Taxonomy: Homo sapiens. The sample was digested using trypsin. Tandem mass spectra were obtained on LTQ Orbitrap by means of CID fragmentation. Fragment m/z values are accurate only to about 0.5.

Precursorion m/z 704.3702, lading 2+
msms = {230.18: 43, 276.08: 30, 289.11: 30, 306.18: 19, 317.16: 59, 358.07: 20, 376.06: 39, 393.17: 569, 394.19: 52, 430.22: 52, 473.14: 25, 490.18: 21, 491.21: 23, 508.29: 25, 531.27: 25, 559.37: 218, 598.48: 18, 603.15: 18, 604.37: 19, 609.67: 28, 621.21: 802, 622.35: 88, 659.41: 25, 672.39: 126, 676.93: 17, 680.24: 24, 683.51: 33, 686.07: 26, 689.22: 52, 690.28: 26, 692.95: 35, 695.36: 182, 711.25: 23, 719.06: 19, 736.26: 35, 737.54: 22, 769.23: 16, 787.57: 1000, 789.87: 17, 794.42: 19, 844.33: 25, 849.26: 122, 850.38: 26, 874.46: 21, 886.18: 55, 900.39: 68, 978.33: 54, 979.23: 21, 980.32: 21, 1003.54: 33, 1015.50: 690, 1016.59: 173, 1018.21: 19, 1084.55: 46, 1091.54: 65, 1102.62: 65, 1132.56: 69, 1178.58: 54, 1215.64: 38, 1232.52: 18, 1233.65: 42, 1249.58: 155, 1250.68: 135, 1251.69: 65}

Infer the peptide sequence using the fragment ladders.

A precursor at m/z 704.3702 with charge 2+ means a neutral mass of 1406.726 Da.

y ladder, read from the C-terminal end, beginning with water plus a proton (19.018):
y2 306.18: +287.16 = maybe M + R, or T + W; order not shown
y3 393.17: +86.99 = S
y4 508.29: +115.12 = D
y5 621.21: +112.92 = L/I
y6 736.26: +115.05 = D
y7 849.26: +113.00 = L/I
y8 978.33: +129.07 = E
y9 1091.54: +113.21 = L/I
MH+ - last y ion: 316.19 = S with the terminal +229.16

b-ion series, N-terminus onward, starting at 1.007 (a proton):
b1 317.16: +316.15 = S with the terminal +229.16
b2 430.22: +113.06 = L/I
b3 559.37: +129.15 = E
b4 672.39: +113.02 = L/I
b5 787.57: +115.18 = D
b6 900.39: +112.82 = L/I
b7 1015.50: +115.11 = D
b8 1102.62: +87.12 = S
b9 1233.65: +131.03 = M
Step from the last b ion to MH+ less water: 156.07 = R

This spectrum was matched to [TMT6plex]-SLEIDLDSMR, which has a computed mass of 1406.728 Da. Telling L from I takes more than these masses.

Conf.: 0.99
Assigned peaks: 787.57 -> b5 | 621.21 -> y5 | 1015.50 -> b7 | 393.17 -> y3 | 559.37 -> b3 | 695.36 -> precursor-H2O 2+ | 1016.59 -> b7 M+1 | 672.39 -> b4 | 849.26 -> y7 | 622.35 -> y5 M+1 | 900.39 -> b6 | 1102.62 -> b8 | 1091.54 -> y9 | 317.16 -> b1 | 978.33 -> y8 | 394.19 -> y3 M+1 | 430.22 -> b2 | 1084.55 -> b8-H2O | 1233.65 -> b9 | 376.06 -> y3-NH3 | 1215.64 -> b9-H2O | 736.26 -> y6 | 850.38 -> y7 M+1 | 508.29 -> y4 | 531.27 -> a3 | 491.21 -> y4-NH3 | 979.23 -> y8 M+1 | 306.18 -> y2